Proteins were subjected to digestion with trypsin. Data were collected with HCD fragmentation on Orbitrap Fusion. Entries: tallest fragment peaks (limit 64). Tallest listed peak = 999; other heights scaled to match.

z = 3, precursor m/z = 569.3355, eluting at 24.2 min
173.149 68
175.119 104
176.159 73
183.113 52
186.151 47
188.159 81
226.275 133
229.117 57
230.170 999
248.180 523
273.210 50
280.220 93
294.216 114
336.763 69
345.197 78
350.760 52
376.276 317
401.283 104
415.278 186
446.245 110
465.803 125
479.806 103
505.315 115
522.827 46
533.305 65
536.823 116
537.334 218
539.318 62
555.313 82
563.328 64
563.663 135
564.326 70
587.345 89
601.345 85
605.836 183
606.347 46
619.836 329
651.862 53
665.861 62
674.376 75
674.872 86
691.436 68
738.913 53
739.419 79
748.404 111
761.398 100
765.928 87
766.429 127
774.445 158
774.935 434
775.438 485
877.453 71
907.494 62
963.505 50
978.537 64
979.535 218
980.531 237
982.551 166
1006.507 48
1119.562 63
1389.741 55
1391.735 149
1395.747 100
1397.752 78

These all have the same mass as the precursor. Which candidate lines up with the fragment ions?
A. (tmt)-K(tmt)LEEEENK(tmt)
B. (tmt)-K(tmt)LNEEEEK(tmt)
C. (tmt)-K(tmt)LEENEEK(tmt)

Candidate C. Ion types: b and y; matched: 10 for A, 9 for B and 13 for C.

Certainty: very high
Fragment matches:
230.17 → whole tag
294.22 → b1 2+
350.76 → b2 2+
376.28 → y1
415.28 → b3 2+
479.81 → b4 2+
505.32 → y2
536.82 → b5 2+
563.33 → parent-H2O 3+
563.66 → parent-NH3 3+
601.35 → b6 2+
665.86 → b7 2+
748.40 → y4
877.45 → y5
1006.51 → y6
1119.56 → y7